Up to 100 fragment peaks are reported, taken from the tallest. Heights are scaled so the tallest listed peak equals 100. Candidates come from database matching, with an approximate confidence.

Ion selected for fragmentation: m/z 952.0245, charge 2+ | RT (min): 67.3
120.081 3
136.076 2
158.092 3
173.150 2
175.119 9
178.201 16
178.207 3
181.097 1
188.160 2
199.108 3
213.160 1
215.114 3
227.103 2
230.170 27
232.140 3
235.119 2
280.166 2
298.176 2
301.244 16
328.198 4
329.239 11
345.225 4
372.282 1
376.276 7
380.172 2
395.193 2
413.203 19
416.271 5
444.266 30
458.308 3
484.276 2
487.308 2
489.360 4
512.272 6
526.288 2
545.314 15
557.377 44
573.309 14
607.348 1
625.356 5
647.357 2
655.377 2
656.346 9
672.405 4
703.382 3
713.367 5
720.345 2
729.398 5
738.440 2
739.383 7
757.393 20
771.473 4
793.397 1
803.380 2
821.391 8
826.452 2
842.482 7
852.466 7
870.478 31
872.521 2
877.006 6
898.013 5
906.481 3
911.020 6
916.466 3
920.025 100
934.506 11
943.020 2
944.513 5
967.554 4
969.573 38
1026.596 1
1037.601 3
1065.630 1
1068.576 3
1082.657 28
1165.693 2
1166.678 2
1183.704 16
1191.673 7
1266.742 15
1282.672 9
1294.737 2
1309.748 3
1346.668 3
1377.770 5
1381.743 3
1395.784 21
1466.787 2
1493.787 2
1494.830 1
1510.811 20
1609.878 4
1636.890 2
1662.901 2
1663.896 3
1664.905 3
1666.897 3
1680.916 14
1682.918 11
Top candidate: (tmt)-VDEM(ox)TIPTVDVILGR
ID confidence: secure, 99%
Modified residues: a TMT 6/10/11-plex tag on the N-terminus and oxidation on M4; Theoretical neutral mass: 1902.0335 Da; Precursor mass error: +0.5 ppm; Matched intensity: 74%; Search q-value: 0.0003; Organism: Mus musculus; Order not shown by the fragments: none
Assigned peaks: 175.12 y1, 232.14 y2, 345.23 y3, 458.31 y4, 557.38 y5, 672.41 y6, 771.47 y7, 872.52 y8, 969.57 y9, 1082.66 y10, 1183.70 y11, 329.24 b1, 444.27 b2, 573.31 b3, 720.35 b4, 821.39 b5, 1346.67 b10, 158.09 y1-NH3, 215.11 y2-NH3, 328.20 y3-NH3, 655.38 y6-NH3, 1065.63 y10-NH3, 1165.69 y11-H2O, 1166.68 y11-NH3, 1266.74 y12-CH4SO, 1395.78 y13-CH4SO, 1510.81 y14-CH4SO, 656.35 b4-CH4SO, 757.39 b5-CH4SO, 803.38 b5-H2O, 870.48 b6-CH4SO, 916.47 b6-H2O, 1068.58 b8-CH4SO, 1282.67 b10-CH4SO, 1381.74 b11-CH4SO, 1494.83 b12-CH4SO, 301.24 a1, 416.27 a2, 545.31 a3, 793.40 a5, 920.03 p-CH4SO++, 943.02 p-H2O++, 280.17 PTV-H2O internal, 298.18 PTV internal, 413.20 PTVD internal, 512.27 PTVDV internal, 625.36 PTVDVI internal, 230.17 tag ion

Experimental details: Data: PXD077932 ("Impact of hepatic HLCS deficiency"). This sample is of Mus musculus origin. Conditions of this sample: run type: fraction series; material: liver; genotype: Hlcs floxed; time: 24 h fasted; tmt mix: eGFP-injected control and iCre-injected Hlcs liver knockout; fraction: 3. The digest was prepared with trypsin. Instrument: Orbitrap Fusion Lumos (fragmentation by HCD).